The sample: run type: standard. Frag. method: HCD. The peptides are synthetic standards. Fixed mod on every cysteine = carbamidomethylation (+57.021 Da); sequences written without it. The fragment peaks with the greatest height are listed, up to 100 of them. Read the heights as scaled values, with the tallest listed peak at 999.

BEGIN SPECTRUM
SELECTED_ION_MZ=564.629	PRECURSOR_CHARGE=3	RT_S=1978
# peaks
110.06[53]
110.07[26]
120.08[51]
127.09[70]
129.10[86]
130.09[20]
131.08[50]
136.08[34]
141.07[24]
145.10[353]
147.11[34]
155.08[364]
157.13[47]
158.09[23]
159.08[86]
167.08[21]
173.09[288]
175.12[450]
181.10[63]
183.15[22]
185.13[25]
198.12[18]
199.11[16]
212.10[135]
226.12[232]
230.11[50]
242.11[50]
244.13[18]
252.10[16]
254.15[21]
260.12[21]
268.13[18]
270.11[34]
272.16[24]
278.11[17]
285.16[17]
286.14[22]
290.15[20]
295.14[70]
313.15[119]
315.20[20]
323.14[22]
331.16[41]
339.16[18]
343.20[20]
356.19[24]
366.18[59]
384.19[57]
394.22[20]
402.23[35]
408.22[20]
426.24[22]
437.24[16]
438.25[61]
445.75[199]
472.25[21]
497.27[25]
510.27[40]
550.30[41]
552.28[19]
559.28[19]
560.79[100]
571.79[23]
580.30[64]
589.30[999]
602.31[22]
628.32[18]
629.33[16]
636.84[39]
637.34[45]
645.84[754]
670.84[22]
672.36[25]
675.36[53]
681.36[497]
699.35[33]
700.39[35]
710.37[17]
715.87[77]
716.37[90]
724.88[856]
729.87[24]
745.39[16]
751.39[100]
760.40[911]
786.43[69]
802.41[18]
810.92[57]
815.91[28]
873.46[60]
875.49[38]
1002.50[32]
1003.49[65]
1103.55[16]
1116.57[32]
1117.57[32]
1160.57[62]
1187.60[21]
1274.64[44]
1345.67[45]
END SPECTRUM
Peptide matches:
  ATASALGTESPRFLDR [0.99]
Modifications: none; Formula: C72H118N22O25; Calculated mass: 1690.8638 Da; Explained intensity: 83%; Backbone bonds with an ion: 13 of 15; Neutral mass: 1690.865 Da
Fragment matches:
- 589.30: y10^2
- 760.40: y14^2
- 724.88: y13^2
- 645.84: y11^2
- 681.36: y12^2
- 175.12: y1
- 155.08: b2-H2O
- 145.10: a2
- 173.09: b2
- 226.12: b3-H2O
- 445.75: y7^2
- 212.10: internal ASA-H2O
- 313.15: b4-H2O
- 560.79: y9^2
- 751.39: y14-H2O^2
- 716.37: y13-H2O^2 M+1
- 159.08: internal AS
- 715.87: y13-H2O^2
- 786.43: y6-NH3
- 580.30: y10-H2O^2
- 1160.57: y10-NH3
- 873.46: y7-NH3
- 384.19: b5-H2O
- 810.92: y15^2
- 120.08: F immonium
- 131.08: internal AS-CO
- 242.11: internal TAS-H2O
- 230.11: internal ASA
- 157.13: internal AL-CO
- 637.34: y11-H2O^2 M+1
- 550.30: y4
- 331.16: b4
- 510.27: y8^2
- 636.84: y11-H2O^2
- 402.23: y6^2
- 1002.50: y8-NH3
- 672.36: y12-H2O^2
- 185.13: internal AL
- 497.27: b6-H2O
- 272.16: internal SAL
- 141.07: internal AS-H2O
- 158.09: y1-NH3
- 260.12: internal TAS
- 254.15: internal SAL-H2O
- 290.15: y2
- 343.20: internal ASAL
- 802.41: y15-NH3^2
- 244.13: b3
- 1103.55: y9-NH3